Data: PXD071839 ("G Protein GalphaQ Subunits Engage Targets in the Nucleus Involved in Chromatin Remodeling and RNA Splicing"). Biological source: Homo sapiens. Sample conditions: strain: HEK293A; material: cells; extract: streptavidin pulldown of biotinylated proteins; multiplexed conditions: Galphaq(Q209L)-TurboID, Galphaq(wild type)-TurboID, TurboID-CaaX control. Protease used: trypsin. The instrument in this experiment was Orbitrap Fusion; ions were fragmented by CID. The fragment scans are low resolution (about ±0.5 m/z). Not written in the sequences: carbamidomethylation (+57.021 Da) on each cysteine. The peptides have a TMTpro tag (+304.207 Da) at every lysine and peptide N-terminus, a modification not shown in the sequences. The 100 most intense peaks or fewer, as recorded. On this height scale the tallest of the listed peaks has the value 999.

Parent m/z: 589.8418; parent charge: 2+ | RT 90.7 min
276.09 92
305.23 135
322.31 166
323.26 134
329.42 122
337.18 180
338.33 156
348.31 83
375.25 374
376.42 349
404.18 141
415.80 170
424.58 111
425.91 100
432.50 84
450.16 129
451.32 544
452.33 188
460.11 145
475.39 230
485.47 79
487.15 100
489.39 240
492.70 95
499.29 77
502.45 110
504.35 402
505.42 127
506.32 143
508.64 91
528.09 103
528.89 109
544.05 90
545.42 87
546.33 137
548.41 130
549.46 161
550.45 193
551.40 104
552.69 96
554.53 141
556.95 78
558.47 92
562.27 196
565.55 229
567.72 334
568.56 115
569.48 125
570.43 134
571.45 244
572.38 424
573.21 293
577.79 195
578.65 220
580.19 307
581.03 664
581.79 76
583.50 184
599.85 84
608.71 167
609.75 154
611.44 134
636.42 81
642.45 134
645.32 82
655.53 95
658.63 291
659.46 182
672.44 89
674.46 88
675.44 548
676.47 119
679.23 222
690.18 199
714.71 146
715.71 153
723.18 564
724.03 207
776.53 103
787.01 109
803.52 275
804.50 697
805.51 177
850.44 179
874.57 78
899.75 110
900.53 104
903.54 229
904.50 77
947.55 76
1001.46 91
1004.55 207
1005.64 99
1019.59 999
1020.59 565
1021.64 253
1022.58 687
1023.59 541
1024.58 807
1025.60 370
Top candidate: ALGEEVTR (prob. 99%)
Intensity explained: 21% | Cleavages seen: 7 of 7 | From protein: Spectrin beta chain, non-erythrocytic 2 (SPTBN2, O15020) | Location: 1126-1133 | Residues the ladder does not order: none
Assignments:
| m/z | ion |
|---|---|
| 804.50 | b(5) |
| 581.03 | parent-H2O++ |
| 675.44 | b(4) |
| 504.35 | y(4) |
| 375.25 | y(3) |
| 803.52 | y(7) |
| 489.39 | b(2) |
| 903.54 | b(6) |
| 1004.55 | b(7) |
| 805.51 | b(5) isotope |
| 546.33 | b(3) |
| 505.42 | y(4) isotope |
| 676.47 | b(4) isotope |
| 1005.64 | b(7) isotope |
| 348.31 | a(1) |
| 904.50 | b(6) isotope |